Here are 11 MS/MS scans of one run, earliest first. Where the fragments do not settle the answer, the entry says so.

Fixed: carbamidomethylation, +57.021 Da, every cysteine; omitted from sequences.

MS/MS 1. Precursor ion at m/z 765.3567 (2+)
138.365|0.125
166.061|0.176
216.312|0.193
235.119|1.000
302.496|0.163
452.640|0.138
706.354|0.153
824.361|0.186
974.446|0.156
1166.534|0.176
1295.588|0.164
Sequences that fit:
1. PHEKVDGALCM[Oxidation]EK (likely, 80%)
Peak annotations:
y7 824.361
y10 1166.534
y11 1295.588
b2 235.119
b6 706.354

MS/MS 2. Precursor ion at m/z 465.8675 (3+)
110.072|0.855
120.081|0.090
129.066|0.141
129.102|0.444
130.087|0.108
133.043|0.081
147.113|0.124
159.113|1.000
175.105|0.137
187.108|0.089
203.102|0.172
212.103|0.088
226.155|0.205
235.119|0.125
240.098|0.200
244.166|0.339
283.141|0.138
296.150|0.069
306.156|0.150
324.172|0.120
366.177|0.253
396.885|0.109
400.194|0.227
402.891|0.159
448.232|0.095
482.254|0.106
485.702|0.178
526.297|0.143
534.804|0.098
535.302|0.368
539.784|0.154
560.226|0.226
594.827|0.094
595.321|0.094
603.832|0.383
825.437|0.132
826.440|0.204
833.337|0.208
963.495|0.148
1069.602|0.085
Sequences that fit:
1. EQAPHCICAN[Ammonia-loss]GR (possible, 40%)
Peak annotations:
y4 400.194
y5 560.226
y7 833.337
y8 2+ 485.702
b2-H2O 240.098
int. APH 306.156
imm(H) 110.072
imm(C(cam)) 133.043

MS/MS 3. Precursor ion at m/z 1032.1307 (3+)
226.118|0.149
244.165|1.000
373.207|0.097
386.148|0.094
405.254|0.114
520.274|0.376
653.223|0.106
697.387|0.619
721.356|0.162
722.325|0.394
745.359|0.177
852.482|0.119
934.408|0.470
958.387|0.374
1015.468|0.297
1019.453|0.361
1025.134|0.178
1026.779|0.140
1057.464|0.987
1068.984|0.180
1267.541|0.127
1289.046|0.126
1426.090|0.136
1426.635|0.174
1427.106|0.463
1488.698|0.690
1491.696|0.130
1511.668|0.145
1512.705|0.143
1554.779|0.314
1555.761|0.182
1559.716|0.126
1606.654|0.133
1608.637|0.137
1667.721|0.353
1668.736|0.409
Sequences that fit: unidentified

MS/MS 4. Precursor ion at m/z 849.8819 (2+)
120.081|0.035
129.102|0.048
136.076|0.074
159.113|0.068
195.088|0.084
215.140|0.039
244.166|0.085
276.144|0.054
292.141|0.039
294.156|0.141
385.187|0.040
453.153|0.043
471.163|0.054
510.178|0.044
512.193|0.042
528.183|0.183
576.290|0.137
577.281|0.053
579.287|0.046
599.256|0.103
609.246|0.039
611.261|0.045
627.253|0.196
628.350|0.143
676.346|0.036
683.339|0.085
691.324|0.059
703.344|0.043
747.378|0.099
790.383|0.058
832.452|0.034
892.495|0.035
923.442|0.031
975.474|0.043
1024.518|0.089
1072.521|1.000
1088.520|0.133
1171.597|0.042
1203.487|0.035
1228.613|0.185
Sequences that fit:
1. DW[Dioxidation]HGVPGQVDAAMAGR (probable, 90%)
Peak annotations:
y6 576.290
y7 691.324
y8 790.383
y10 975.474
y11 1072.521
y12 1171.597
y13 1228.613
y14 2+ 683.339
b3 471.163
b4 528.183
b5 627.253
b3-H2O 453.153
b4-H2O 510.178
b5-H2O 609.246
a5 599.256
int. HG 195.088
int. HGV 294.156

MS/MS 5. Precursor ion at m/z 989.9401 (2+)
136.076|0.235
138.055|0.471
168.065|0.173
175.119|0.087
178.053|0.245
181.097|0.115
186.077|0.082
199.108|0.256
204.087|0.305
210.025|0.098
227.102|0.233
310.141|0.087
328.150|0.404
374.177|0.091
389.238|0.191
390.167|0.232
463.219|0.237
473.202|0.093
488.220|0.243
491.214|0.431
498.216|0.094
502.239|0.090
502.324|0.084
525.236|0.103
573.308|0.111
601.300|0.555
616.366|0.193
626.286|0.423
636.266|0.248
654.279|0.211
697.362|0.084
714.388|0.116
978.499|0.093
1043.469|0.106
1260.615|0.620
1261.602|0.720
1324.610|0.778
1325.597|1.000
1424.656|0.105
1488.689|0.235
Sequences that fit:
1. TPEYYPNAGLIM[Oxidation]N[Deamidated]YCR (likely, 80%)
Peak annotations:
y1 175.119
y3 498.216
y8 1043.469
y11 1325.597
b2 199.108
b3 328.150
b4 491.214
b5 654.279
y11-CH4SO 1261.602
y12-CH4SO 1424.656
b2-H2O 181.097
b3-H2O 310.141
b4-H2O 473.202
b5-H2O 636.266
a4 463.219
a5 626.286
int. PEY 390.167
imm(Y) 136.076

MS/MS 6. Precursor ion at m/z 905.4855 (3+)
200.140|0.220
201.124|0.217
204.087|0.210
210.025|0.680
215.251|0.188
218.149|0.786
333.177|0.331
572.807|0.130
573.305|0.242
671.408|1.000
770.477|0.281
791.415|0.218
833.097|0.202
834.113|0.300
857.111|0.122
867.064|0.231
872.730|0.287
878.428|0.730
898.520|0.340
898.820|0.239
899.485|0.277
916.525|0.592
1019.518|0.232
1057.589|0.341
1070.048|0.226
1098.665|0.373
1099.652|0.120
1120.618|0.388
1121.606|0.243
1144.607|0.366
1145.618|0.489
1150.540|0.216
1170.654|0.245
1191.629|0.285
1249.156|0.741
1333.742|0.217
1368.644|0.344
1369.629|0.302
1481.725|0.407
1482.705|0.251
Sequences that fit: unknown

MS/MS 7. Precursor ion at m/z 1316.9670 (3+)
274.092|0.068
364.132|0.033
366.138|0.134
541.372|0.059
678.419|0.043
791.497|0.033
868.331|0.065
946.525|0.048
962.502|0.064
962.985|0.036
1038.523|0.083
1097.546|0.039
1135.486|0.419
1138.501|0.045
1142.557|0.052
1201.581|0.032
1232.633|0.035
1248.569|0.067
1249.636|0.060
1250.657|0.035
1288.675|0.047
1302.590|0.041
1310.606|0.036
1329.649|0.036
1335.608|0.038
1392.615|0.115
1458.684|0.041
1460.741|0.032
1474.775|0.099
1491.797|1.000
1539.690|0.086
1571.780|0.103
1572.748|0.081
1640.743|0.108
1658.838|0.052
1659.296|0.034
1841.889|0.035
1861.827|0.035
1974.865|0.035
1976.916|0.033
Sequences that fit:
1. GGASEHITTLAYQELPTADLM[Oxidation]Q[Deamidated]EWGDAVQYNPAIIK at M+1 (probable, 90%)
Peak annotations:
y5 541.372
y8 946.525
y12 1288.675
y13 1474.775
b11 1038.523
b12 1201.581
b13 1329.649
b14 1458.684
b15 1571.780

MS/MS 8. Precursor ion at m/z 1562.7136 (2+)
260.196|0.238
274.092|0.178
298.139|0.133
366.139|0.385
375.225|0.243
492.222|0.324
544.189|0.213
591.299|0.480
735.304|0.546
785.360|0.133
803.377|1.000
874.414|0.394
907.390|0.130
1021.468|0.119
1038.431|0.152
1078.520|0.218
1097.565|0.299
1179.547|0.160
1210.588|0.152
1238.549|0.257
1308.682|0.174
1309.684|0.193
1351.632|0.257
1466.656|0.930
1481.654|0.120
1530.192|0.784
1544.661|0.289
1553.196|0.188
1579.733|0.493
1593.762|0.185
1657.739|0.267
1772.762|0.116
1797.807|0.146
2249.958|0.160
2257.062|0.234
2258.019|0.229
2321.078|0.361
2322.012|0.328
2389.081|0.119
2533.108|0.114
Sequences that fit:
1. YRGDQDATMSILDISMM[Oxidation]TGFAPDTDDLK at M+1 (probable, 85%)
Peak annotations:
y2 260.196
y3 375.225
y5 591.299
y7 803.377
y8 874.414
y9 1021.468
y10 1078.520
y11 1179.547
y14 1544.661
y15 1657.739
y16 1772.762
y22 2389.081
b4 492.222
b6 735.304
b8 907.390
b9 1038.431
b11 1238.549
b12 1351.632
b13 1466.656
b14 1579.733
b16 1797.807
b20 2249.958
b23 2533.108
y7-H2O 785.360
precursor-CH4SO 2+ 1530.192
precursor-H2O 2+ 1553.196
int. PDTDD 544.189

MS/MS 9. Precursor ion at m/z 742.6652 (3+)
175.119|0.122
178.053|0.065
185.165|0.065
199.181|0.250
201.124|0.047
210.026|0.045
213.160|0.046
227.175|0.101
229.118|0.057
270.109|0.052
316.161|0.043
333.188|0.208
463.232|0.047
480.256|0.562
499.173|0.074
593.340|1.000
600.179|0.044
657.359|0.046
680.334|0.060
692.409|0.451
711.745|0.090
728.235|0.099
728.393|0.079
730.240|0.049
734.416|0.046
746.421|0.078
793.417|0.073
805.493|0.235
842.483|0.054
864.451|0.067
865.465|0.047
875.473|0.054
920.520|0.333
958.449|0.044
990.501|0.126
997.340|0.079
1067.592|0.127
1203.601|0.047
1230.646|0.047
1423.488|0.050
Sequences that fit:
1. ILGDM[Oxidation]QPGDYFDLVLFGTR, carrying an iron(III) ion in place of three protons (+52.911 Da) at an undetermined site (possible, 60%)
2. ILGDMQP[Oxidation]GDYFDLVLFGTR and an iron(III) ion in place of three protons (+52.911 Da), position not fixed by the fragments (unlikely, 25%)
Positional isomers that this scan does not fully resolve.
Peak annotations under the best match:
y1 175.119
y3 333.188
y4 480.256
y5 593.340
y6 692.409
y7 805.493
y8 920.520
y9 1067.592
y10 1230.646
b2 227.175
y3-NH3 316.161
y4-NH3 463.232
a2 199.181
int. LV-CO 185.165
int. DL-CO 201.124
int. LV 213.160
int. DL 229.118
int. PGD 270.109

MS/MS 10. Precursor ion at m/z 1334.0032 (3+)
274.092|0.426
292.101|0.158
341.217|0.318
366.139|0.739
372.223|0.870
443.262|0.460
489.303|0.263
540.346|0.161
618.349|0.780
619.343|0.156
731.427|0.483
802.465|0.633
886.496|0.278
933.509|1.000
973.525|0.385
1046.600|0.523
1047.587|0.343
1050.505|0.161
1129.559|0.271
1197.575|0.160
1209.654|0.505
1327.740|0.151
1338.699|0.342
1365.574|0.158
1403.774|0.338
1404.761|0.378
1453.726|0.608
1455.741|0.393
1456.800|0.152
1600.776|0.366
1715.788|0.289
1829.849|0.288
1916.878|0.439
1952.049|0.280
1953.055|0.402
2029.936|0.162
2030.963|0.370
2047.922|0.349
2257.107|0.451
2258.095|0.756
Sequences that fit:
1. NDFFLHYIFM[Oxidation]ENAFELPTGAGLQ[Deamidated]LQISSSGVIAPGAK (likely, 75%)
2. NDFFLHYIFM[Oxidation]ENAFELPTGAGLQLQ[Deamidated]ISSSGVIAPGAK (unlikely, 10%)
3. NDFFLHYIFM[Oxidation]ENAFELPTGAGLQLQISSSGVIAPGAK at M+1 (unlikely, 5%)
Peak annotations under the best match:
y4 372.223
y5 443.262
y10 886.496
y11 973.525
y14 1327.740
y15 1456.800
y21 1953.055
b8 1050.505
b9 1197.575
b16 2047.922
b16-H2O 2029.936
int. GVIA 341.217

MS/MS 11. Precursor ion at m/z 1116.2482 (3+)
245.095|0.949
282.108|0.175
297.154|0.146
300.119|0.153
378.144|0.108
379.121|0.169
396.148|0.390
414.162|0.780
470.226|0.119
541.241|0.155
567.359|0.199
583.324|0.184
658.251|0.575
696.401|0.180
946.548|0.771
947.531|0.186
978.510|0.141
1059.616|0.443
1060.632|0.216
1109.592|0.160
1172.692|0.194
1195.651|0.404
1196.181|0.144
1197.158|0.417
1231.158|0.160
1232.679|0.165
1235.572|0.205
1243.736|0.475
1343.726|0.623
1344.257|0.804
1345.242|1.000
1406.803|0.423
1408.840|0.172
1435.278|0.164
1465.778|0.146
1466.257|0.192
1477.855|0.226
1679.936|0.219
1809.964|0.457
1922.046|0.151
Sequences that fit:
1. NPSDPM[Oxidation]PQAPALW[Trp->Kynurenin]IETTAYALLHLLLHEGK (probable, 85%)
Peak annotations:
y5 583.324
y6 696.401
y8 946.548
y9 1059.616
y10 1172.692
y11 1243.736
y12 1406.803
y13 1477.855
y15 1679.936
y17 1922.046
y21 2+ 1197.158
y22 2+ 1232.679
y24 2+ 1345.242
b4 414.162
b6 658.251
b12 1235.572
b3-NH3 282.108
b4-H2O 396.148
int. PM[Oxidation] 245.095
int. PQA 297.154
int. PSD 300.119
int. PM[Oxidation]PQA 541.241

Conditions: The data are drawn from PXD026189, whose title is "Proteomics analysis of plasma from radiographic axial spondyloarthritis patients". Sample from Homo sapiens. Plasma depleted of six abundant proteins (Hu6 affinity cartridge), short SDS-PAGE migration, single band excised, trypsin digestion, label-free LC-MS/MS on Q Exactive HF. Conditions of this sample: material: depleted plasma; time: baseline; treatment: none (pre-treatment); clinical group: axial spondyloarthritis, non-responder. Proteins were digested with trypsin. Spectra were acquired on Q Exactive HF.